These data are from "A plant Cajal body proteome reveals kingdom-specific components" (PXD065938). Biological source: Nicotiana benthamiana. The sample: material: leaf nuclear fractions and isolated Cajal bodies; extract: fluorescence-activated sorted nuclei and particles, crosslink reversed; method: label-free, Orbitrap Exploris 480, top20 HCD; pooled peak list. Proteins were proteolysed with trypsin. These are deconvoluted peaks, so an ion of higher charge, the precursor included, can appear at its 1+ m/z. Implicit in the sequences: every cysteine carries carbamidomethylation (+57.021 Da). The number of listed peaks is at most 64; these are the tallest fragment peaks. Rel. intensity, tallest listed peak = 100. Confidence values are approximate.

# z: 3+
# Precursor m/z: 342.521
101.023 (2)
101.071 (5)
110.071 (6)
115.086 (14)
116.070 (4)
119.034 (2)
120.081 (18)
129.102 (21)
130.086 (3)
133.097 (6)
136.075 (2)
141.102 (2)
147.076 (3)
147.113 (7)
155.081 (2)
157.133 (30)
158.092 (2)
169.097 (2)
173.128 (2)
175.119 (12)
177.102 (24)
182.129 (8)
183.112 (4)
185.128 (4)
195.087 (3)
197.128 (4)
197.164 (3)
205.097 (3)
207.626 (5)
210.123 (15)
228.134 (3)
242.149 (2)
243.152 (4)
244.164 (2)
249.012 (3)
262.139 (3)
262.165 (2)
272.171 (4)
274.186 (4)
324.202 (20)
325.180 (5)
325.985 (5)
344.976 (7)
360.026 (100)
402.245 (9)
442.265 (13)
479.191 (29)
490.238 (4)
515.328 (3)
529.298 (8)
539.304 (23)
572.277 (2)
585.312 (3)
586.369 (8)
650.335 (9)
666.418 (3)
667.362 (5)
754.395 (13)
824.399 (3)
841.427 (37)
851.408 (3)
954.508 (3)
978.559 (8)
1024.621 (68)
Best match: ALSSQHQVR - firm, 99%
Chemical formula: C42H72N16O14
Bond coverage: 8 of 8
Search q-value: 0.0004
Stretches of unproven order: none
Assigned peaks: 101.071 is imm(Q), 110.071 is imm(H), 157.133 is a2, 158.092 is y1-NH3, 175.119 is y1, 185.128 is b2, 244.164 is a3, 274.186 is y2, 402.245 is y3, 539.304 is y4, 650.335 is y5-NH3, 667.362 is y5, 754.395 is y6, 824.399 is y7-NH3, 841.427 is y7, 954.508 is y8